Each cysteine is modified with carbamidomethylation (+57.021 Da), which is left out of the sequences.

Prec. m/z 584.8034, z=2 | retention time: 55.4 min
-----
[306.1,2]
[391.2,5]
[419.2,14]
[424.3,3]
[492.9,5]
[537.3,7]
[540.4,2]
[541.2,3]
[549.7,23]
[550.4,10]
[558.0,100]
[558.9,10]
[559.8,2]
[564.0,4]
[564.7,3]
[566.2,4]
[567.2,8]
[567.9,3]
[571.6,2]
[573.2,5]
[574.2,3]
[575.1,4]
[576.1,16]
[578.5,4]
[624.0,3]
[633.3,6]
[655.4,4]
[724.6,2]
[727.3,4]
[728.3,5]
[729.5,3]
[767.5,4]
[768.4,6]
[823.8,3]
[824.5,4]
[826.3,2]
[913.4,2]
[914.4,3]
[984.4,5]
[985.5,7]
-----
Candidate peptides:
- ALASVDFNGFK (confident, 99%)
Modified residues: none
Monoisotopic mass: 1167.5924 Da
Share of listed intensity explained: 18%
Observed mass: 1167.592 Da
Order not fixed by the main ion series: D6-K11
Peak annotations:
424.3,b5-18
549.7,y10^2
576.1,parent-18^2
727.3,y6
826.3,y7
913.4,y8
984.4,y9

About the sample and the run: The enzyme used for digestion was trypsin. Precursors were fragmented using CID. Low-resolution MS/MS; allow 0.5 m/z on fragment masses.